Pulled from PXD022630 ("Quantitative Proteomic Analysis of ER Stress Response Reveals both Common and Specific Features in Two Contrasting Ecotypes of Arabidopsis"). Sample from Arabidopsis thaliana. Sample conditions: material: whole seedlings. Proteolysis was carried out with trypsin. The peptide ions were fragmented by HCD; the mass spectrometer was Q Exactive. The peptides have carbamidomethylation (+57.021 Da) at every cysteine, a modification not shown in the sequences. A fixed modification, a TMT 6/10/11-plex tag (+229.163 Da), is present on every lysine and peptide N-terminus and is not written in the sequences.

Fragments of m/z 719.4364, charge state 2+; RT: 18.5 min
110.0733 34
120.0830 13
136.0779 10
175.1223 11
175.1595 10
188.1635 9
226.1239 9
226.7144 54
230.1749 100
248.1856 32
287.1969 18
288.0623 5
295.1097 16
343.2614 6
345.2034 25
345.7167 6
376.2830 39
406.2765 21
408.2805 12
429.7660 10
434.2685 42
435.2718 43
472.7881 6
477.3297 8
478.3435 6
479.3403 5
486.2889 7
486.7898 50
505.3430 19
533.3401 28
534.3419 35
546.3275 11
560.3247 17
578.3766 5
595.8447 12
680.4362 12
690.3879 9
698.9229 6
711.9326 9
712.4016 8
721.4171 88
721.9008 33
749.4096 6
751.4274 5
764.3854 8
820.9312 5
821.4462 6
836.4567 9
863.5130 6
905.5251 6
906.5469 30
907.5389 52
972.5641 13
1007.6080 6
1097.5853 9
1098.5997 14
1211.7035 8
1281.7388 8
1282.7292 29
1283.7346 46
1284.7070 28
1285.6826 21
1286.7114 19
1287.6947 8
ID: GFVPETTTK
ID confidence: high
Mods: only the fixed ones | Chemical formula: C60[13C]8H110N12[15N]2O19 | Calculated mass: 1436.8281 Da | Cleavages seen: 6 of 8
Ions assigned: 120.0830 is immonium F, 230.1749 is cleaved tag, 287.1969 is b1, 376.2830 is y1, 406.2765 is a2, 434.2685 is b2, 477.3297 is y2, 505.3430 is a3, 533.3401 is b3, 578.3766 is y3, 905.5251 is y6